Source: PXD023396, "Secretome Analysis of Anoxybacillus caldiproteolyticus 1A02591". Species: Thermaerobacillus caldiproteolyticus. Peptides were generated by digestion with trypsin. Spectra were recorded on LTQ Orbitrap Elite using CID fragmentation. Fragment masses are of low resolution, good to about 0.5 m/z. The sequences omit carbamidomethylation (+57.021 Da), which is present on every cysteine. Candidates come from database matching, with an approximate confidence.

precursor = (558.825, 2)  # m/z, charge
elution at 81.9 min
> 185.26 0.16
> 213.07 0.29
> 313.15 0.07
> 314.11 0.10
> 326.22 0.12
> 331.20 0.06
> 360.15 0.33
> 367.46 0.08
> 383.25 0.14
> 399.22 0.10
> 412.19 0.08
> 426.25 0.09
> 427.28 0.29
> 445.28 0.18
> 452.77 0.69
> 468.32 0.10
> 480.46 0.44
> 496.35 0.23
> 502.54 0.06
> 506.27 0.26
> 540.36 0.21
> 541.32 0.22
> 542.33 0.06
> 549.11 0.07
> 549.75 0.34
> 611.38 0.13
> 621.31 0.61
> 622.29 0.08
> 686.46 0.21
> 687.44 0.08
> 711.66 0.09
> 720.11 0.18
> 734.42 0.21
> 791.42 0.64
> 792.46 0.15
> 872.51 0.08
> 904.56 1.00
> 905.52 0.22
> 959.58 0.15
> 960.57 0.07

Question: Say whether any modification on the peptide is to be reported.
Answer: No modification to report.

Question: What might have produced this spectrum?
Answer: {"IVLGIDPAYR": 0.99}

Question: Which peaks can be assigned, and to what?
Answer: 904.56 (y8) | 452.77 (y8++) | 791.42 (y7) | 621.31 (y5) | 549.75 (parent-H2O++) | 213.07 (b2) | 506.27 (y4) | 496.35 (b5) | 905.52 (y8 M+1) | 734.42 (y6) | 185.26 (a2) | 792.46 (y7 M+1) | 383.25 (b4) | 611.38 (b6) | 326.22 (b3) | 468.32 (a5) | 622.29 (y5 M+1) | 502.54 (y9++)

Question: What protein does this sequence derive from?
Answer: S1 motif domain-containing protein (HNR31_003157, A0A7V9Z953), residues 321 to 330.

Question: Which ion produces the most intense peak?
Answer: m/z 904.56 = y8; the last 8 residues (LGIDPAYR), charge 1+.

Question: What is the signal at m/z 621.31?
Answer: m/z 621.31, ion y5, the last 5 residues (DPAYR), charge 1+.